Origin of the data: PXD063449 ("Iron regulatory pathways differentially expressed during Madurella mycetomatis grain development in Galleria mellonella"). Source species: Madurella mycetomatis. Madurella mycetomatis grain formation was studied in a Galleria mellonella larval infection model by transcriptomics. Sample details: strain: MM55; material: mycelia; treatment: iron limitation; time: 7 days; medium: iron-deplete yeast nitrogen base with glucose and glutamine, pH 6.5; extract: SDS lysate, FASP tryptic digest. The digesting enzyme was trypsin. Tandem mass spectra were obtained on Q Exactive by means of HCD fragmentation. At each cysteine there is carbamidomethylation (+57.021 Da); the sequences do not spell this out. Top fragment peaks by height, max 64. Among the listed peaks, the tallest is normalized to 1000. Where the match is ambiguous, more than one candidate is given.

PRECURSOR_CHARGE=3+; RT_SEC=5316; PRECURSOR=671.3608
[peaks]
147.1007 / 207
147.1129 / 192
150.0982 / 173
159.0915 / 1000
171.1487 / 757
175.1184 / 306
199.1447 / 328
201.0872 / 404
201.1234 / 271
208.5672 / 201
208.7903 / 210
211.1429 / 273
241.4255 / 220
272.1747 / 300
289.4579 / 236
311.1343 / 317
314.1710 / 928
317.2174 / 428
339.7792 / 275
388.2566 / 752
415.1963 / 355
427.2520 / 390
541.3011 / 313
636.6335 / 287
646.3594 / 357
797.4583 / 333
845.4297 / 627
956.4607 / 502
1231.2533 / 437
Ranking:
#1 VVDIWIAELQEAEQAGLK (fairly confident, 90%)
PTMs: none; Molecular formula: C91H146N22O29; Calculated monoisotopic mass: 2011.0626 Da; Explained intensity: 61%; Backbone bonds with an ion: 8 of 17; Organism: Madurella mycetomatis; Stretches of unproven order: W5-A7, E8-Q10, E11-Q14, G16-L17
Fragment assignments: 147.1129 [y1], 159.0915 [Imm-W], 171.1487 [a2], 199.1447 [b2], 201.0872 [AE internal], 314.1710 [b3], 317.2174 [y3], 388.2566 [y4], 415.1963 [DIW internal], 427.2520 [b4], 797.4583 [b7], 845.4297 [y8], 956.4607 [y9-NH3]